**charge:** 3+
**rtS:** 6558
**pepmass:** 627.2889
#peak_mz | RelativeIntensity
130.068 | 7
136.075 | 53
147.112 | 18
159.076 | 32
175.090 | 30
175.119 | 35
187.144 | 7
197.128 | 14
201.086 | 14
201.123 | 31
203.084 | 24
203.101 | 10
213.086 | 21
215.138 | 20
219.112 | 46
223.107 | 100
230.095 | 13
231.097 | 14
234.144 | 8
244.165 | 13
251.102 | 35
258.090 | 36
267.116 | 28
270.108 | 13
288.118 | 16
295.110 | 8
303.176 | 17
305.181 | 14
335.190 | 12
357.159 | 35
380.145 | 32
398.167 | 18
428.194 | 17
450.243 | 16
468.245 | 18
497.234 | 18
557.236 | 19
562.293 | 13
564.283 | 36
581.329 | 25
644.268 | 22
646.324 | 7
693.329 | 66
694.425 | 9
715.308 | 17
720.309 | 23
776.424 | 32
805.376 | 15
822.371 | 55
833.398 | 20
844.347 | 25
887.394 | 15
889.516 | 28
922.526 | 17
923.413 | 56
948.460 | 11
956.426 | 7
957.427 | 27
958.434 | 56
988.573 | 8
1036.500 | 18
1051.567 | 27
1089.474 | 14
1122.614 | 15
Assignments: y1+ +R (175.119); y2+ +Q (303.176); y3+ +F (450.243); y4+ +N (564.283); y5+ +E (693.329); y6+ +E (822.371); y7+ +T (923.413); y8+ +L (1036.500); b2+ +TG (159.076); b3+ +E (288.118); b6+ +PC(+57.02)V (644.268); b7+ +A (715.308); b8+ +E (844.347); b9+ +L (957.427); b3-H2O+ (270.108); int(PC(+57.02)V) (357.159); int(PC(+57.02)VA) (428.194); int(PC(+57.02)VAE) (557.236)
Hits:
1) TGEPC(+57.02)VAELTEENFQR, 99%
Modified residues: carbamidomethylation on C5; Calculated monoisotopic mass: 1878.8418 Da; Precursor mass error: +1.6 ppm; Intensity explained: 34%; Backbone bonds with an ion: 12 of 15; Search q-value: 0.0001; Protein match: ELKS/Rab6-interacting/CAST family member 1 (Erc1, Q99MI1); Residues whose order the peaks leave open: T1-G2, P4-V6

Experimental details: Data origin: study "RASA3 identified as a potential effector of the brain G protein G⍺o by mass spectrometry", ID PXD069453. This sample is of Mus musculus origin. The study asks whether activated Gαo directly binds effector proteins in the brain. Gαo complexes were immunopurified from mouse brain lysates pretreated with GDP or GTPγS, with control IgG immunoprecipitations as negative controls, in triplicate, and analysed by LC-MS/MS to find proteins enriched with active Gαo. Conditions of this sample: material: whole brain lysate immunoprecipitate; treatment: control IgG IP; extract: gel plug in-gel tryptic digest. Peptides were generated by digestion with trypsin. For these measurements the instrument was Q Exactive Plus and fragmentation was done by HCD.